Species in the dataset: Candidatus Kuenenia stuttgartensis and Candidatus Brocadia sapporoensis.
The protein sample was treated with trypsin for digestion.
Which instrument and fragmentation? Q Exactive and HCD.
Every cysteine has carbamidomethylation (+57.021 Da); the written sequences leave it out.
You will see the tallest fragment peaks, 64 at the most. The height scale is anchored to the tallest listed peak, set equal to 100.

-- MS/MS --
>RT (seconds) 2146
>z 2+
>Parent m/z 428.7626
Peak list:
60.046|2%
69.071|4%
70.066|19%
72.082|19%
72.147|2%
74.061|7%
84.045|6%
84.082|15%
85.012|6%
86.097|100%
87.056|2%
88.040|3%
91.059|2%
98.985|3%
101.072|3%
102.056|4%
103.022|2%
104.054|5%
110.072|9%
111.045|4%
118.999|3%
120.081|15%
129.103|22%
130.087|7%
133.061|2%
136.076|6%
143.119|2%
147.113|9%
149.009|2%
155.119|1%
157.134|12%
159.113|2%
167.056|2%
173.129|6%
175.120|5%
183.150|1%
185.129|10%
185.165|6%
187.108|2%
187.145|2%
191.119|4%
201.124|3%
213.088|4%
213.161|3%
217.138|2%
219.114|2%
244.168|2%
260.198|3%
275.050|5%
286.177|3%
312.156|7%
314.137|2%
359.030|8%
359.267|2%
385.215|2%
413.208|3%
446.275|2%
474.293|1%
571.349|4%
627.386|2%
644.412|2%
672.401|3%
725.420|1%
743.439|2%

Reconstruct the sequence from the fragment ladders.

With m/z 428.7626 and charge 2+, the precursor has a neutral mass of 855.511 Da.

Reading the y ions from the C-terminus, with water plus a proton (19.018) as the start:
y1 147.113: +128.095 = K
y2 260.198: +113.085 = L/I
y3 359.267: +99.069 = V
y4 474.293: +115.026 = D
y5 571.349: +97.056 = P
y6 672.401: +101.052 = T
y7 743.439: +71.038 = A
Last y -> MH+ (whole peptide): 113.08 = L/I

b ions, from the N-terminus, starting at a proton (1.007):
b2 185.129: +184.122 = a gap, perhaps A + L/I
b3 286.177: +101.048 = T

Matched to IATPDVIK, 855.507 Da calc. Caveat: nothing in these steps tells L from I.

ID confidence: 99%
Assignments: 70.07 immonium P, 72.08 immonium V, 74.06 immonium T, 84.08 immonium K-NH3, 86.10 immonium L/I, 88.04 immonium D, 129.10 y_1-H2O, 130.09 y_1-NH3, 147.11 y_1, 157.13 a_2, 185.13 b_2, 185.17 internal VI-CO, 213.09 internal PD, 213.16 internal VI, 260.20 y_2, 286.18 b_3, 312.16 internal PDV, 314.14 internal TPD, 359.27 y_3, 413.21 internal TPDV, 474.29 y_4, 571.35 y_5, 672.40 y_6, 725.42 y_7-H2O, 743.44 y_7